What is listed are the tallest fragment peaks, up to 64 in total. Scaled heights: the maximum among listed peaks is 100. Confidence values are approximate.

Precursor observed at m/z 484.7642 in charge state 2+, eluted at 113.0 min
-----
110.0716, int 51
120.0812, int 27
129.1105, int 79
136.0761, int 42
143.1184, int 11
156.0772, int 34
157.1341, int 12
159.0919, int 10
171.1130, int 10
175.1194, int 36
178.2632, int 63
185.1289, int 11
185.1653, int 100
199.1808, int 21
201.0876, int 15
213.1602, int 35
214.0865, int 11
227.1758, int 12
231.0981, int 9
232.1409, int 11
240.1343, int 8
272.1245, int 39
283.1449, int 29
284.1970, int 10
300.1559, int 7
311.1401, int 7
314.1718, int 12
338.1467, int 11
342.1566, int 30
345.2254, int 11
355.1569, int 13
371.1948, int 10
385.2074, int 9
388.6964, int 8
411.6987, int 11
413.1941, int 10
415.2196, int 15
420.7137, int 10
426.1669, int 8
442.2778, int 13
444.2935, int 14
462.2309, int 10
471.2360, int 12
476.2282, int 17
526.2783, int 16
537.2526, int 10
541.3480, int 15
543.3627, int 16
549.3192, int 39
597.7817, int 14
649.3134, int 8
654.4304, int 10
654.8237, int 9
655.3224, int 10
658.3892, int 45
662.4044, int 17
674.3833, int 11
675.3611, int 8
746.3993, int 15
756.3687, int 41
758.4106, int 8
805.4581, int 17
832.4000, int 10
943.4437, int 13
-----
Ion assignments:
F immonium	120.0812
Y immonium	136.0761
y1	175.1194
y2	232.1409
a2	283.1449
b2	311.1401
internal DVV	314.1718
y3	345.2254
b3	426.1669
y4	444.2935
y5	543.3627
y6	658.3892
y7	805.4581
Ranking: {"YFDVVIGR": 0.99}
PTMs: none; Monoisotopic mass: 967.5127 Da; Precursor mass error: +1.2 ppm; Matched intensity: 22%; Backbone bonds with an ion: 7 of 7; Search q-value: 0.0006; Organism: Rhizobium etli; Order taken from the database: none

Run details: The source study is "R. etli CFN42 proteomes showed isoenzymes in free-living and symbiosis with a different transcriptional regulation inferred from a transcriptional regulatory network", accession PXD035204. Species of origin: Rhizobium etli CFN 42. Digestion was done with trypsin. Instrument used: LTQ. Fragmentation used: HCD.